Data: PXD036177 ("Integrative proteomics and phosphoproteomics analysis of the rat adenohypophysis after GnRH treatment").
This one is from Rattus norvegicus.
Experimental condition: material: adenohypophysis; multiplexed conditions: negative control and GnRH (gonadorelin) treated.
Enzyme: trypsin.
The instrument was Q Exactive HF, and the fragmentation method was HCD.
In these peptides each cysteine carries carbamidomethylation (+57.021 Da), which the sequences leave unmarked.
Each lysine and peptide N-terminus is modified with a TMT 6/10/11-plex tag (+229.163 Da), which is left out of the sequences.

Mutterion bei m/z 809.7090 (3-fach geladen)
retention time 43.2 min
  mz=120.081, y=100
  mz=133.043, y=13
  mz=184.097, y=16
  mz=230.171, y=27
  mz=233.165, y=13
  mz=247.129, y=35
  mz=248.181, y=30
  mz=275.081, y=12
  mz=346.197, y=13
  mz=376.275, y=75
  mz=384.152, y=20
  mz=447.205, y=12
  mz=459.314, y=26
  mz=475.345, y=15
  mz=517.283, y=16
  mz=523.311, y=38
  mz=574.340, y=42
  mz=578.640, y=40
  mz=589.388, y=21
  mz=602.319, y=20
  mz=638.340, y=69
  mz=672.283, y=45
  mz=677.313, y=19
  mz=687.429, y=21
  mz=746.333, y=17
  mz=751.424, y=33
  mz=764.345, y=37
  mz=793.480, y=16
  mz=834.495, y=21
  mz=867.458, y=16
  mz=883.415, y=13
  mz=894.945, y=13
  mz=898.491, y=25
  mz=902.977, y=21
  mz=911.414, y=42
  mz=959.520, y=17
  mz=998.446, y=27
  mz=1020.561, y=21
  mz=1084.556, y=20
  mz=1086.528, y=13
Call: GTECSFSCNAGEFLDM(+15.99)K, near certain, 99%
PTMs: oxidation on M16
Elemental formula: C96[13C]8H161N23[15N]2O35S3
Matched intensity: 66%
Bonds covered: 11 of 16
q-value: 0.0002
Observed mass: 2426.105 Da
Residues the ladder does not order: G1-E3, C8-A10, G11-E12
Annotation:
m/z 120.081: Imm-F
m/z 133.043: Imm-C(cam)
m/z 230.171: whole tag
m/z 275.081: CN internal
m/z 376.275: y1
m/z 459.314: y2-CH4SO
m/z 517.283: b3
m/z 523.311: y2
m/z 574.340: y3-CH4SO
m/z 638.340: y3
m/z 677.313: b4
m/z 687.429: y4-CH4SO
m/z 746.333: b5-H2O
m/z 751.424: y4
m/z 764.345: b5
m/z 834.495: y5-CH4SO
m/z 883.415: a6
m/z 898.491: y5
m/z 911.414: b6
m/z 998.446: b7
m/z 1020.561: y7-CH4SO
m/z 1084.556: y7